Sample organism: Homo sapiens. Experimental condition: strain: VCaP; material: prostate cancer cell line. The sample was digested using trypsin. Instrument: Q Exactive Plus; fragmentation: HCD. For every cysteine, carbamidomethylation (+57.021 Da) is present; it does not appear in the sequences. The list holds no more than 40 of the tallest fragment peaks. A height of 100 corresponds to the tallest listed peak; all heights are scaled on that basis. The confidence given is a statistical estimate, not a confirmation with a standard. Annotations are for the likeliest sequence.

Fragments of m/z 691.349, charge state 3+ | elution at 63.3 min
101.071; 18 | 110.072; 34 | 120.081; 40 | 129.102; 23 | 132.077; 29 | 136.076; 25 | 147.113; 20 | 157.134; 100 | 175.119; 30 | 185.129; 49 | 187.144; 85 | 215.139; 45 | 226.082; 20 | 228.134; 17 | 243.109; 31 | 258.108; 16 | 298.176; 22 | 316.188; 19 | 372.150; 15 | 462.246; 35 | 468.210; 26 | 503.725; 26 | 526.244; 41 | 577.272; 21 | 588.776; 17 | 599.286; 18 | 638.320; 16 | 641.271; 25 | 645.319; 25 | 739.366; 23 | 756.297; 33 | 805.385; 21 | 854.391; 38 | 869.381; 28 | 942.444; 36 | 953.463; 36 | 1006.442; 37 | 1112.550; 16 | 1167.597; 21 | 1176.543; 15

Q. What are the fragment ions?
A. 175.12 y1 | 526.24 y4 | 641.27 y5 | 756.30 y6 | 869.38 y7 | 1006.44 y8 | 503.73 y8^2 | 1176.54 y10 | 588.78 y10^2 | 645.32 y11^2 | 185.13 b2 | 462.25 y4-CH4SO | 577.27 y5-CH4SO | 805.39 y7-CH4SO | 942.44 y8-CH4SO | 1112.55 y10-CH4SO | 157.13 a2 | 228.13 internal LN | 243.11 internal NQ | 258.11 internal QE | 372.15 internal NQE | 101.07 immonium Q | 110.07 immonium H | 120.08 immonium F

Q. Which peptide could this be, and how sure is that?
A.
  ALNQEQVIAVHIDN(+0.98)GFM(+15.99)R	0.99

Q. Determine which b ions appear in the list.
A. b2.

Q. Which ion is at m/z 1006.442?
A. The peak at m/z 1006.442 comes from y8, that is, the last 8 residues (HIDNGFMR), charge 1+.